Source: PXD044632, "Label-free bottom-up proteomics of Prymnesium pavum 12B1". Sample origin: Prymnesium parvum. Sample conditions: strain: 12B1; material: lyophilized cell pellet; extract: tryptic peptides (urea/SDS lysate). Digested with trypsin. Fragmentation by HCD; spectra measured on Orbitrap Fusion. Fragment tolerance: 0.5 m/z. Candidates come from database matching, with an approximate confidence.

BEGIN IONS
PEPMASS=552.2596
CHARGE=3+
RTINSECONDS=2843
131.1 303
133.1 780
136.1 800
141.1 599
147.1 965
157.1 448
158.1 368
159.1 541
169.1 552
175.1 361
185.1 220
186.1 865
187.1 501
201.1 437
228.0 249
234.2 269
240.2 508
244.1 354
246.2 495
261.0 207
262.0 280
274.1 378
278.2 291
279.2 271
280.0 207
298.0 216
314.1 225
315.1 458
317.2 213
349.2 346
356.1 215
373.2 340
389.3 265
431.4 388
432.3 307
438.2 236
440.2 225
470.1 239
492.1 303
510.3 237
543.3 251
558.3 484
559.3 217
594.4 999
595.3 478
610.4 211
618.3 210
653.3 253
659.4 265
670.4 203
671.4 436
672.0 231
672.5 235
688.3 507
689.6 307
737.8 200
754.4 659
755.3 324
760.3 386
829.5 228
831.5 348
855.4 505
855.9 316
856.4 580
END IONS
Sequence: ANEKDIETC[Carbamidomethyl]YNAVK (0.99)
Modified residues: carbamidomethylation on C9
Theoretical neutral mass: 1653.7668 Da
Explained intensity: 35%
Bond coverage: 11 of 13
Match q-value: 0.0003
Protein match: 2-isopropylmalate synthase (AB1Y20_001976, A0AB34J9P6)
Residues: 607-620
Taxon: Prymnesium parvum
Neutral mass: 1653.757 Da
Ion assignments: 136.1 = imm. Y | 147.1 = y(1)+ | 186.1 = b(2)+ | 246.2 = y(2)+ | 315.1 = b(3)+ | 317.2 = y(3)+ | 431.4 = y(4)+ | 558.3 = b(5)+ | 559.3 = b(5)+ M+1 | 594.4 = y(5)+ | 595.3 = y(5)+ M+1 | 653.3 = b(6)-H2O+ | 671.4 = b(6)+ | 754.4 = y(6)+ | 755.3 = y(6)+ M+1 | 855.4 = y(7)+